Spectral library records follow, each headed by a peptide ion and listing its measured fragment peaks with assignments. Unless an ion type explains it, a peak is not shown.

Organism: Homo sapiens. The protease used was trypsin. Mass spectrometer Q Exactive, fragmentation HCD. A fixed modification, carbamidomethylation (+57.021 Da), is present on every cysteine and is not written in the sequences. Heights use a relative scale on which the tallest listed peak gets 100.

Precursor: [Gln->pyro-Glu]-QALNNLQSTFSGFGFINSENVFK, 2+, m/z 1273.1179
<228.134, 16> <LN internal>
<242.150, 7> <LQ internal>
<268.166, 7> <a_3>
<294.181, 27> <y_2>
<342.177, 15> <LNN internal>
<410.204, 8> <b_4>
<507.219, 25> <b_5-NH3>
<507.290, 13> <y_4>
<524.245, 67> <b_5>
<620.300, 9> <b_6-NH3>
<637.326, 100> <b_6>
<837.409, 15> <y_7>
<852.433, 8> <b_8>
<1154.586, 27> <y_10>
<1358.682, 12> <y_12>
<1445.699, 10> <y_13>
<1592.770, 12> <y_14>
Confidence: confident